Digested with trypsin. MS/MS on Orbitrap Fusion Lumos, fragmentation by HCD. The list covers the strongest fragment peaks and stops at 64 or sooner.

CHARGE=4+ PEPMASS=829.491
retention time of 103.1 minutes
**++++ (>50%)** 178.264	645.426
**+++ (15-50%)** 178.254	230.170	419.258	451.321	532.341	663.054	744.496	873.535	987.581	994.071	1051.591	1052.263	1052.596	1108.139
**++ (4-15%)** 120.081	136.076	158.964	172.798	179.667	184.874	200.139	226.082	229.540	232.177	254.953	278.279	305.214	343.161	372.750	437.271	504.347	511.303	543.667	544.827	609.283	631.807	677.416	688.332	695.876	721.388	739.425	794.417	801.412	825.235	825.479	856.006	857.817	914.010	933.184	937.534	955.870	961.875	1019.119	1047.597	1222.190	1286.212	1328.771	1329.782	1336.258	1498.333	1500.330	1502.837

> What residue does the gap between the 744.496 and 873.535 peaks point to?
Gap: 129.039 | Match: glutamate (E) | Residue mass: 129.043

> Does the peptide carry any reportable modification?
Yes. To be listed: a TMTpro tag on the N-terminus, a TMTpro tag on K12 and a TMTpro tag on K20.

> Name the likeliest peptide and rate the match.
1. [TMTpro]-NLLVENIIDIYK[TMTpro]QESTRPEK[TMTpro] (90%)

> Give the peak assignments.
645.43 b3; 532.34 b2; 987.58 b6; 744.50 b4; 1108.14 y13^2+; 419.26 b1; 873.54 b5; 1051.59 y12^2+; 994.07 y11^2+; 451.32 y1; 663.05 y11^3+; 825.24 prec-17^4+; 305.21 cleaved tag; 937.53 y10^2+; 825.48 prec-17^4+ iso1; 1329.78 b9 iso1; 1328.77 b9; 1286.21 y16^2+; 856.01 y9^2+; 511.30 y6^2+; 343.16 internal-VEN; 677.42 y3; 857.82 y16^3+; 504.35 a2; 1019.12 b12^2+; 136.08 Y immonium

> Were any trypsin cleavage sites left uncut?
The chain stayed uncut after K12, which makes 1.